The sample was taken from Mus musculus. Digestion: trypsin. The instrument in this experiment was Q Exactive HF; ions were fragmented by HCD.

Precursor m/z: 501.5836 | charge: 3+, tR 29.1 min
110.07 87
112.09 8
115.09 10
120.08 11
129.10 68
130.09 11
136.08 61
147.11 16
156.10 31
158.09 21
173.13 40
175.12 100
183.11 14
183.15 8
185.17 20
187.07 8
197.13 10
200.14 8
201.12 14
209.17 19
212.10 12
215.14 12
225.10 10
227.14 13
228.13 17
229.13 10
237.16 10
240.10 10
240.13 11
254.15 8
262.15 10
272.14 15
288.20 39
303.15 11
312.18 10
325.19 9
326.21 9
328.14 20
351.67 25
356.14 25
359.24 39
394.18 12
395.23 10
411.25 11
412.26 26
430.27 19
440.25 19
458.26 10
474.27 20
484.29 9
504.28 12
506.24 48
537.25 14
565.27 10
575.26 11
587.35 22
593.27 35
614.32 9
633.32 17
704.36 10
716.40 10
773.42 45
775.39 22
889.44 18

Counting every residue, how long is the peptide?
Its length is 13 residues.

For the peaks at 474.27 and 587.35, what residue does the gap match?
The peaks are 113.08 apart, matching leucine or isoleucine (L/I) with residue mass 113.08.

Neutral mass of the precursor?
1501.729 Da, found by subtracting 1.00728 from the m/z and multiplying the difference by 3.

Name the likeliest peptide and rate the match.
YRADSHGELDLAR
ID confidence: 99%
Could also be: none found

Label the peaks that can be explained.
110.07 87 imm. H
112.09 8 imm. R-NH3
115.09 10 unassigned
120.08 11 unassigned
129.10 68 unassigned
130.09 11 unassigned
136.08 61 imm. Y
147.11 16 unassigned
156.10 31 unassigned
158.09 21 y1-NH3
173.13 40 unassigned
175.12 100 y1
183.11 14 unassigned
183.15 8 unassigned
185.17 20 unassigned
187.07 8 int AD
197.13 10 unassigned
200.14 8 unassigned
201.12 14 unassigned
209.17 19 unassigned
212.10 12 unassigned
215.14 12 unassigned
225.10 10 int SH
227.14 13 unassigned
228.13 17 unassigned
229.13 10 y2-NH3
237.16 10 unassigned
240.10 10 unassigned
240.13 11 unassigned
254.15 8 unassigned
262.15 10 unassigned
272.14 15 unassigned
288.20 39 unassigned
303.15 11 b2-NH3
312.18 10 unassigned
325.19 9 unassigned
326.21 9 unassigned
328.14 20 unassigned
351.67 25 unassigned
356.14 25 unassigned
359.24 39 y3
394.18 12 b7^2+
395.23 10 unassigned
411.25 11 unassigned
412.26 26 unassigned
430.27 19 unassigned
440.25 19 unassigned
458.26 10 unassigned
474.27 20 y4
484.29 9 unassigned
504.28 12 unassigned
506.24 48 b4
537.25 14 unassigned
565.27 10 a5
575.26 11 b5-H2O
587.35 22 y5
593.27 35 b5
614.32 9 unassigned
633.32 17 unassigned
704.36 10 unassigned
716.40 10 y6
773.42 45 y7
775.39 22 unassigned
889.44 18 unassigned

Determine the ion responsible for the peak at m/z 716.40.
Ion: y6. m/z: 716.40. Corresponds to the last 6 residues (ELDLAR), charge 1+.

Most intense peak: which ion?
Assignment for m/z 175.12: y1, i.e. the last residue (R), charge 1+.

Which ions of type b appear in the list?
b4, b5 and b7.

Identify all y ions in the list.
y1, y3, y4, y5, y6 and y7.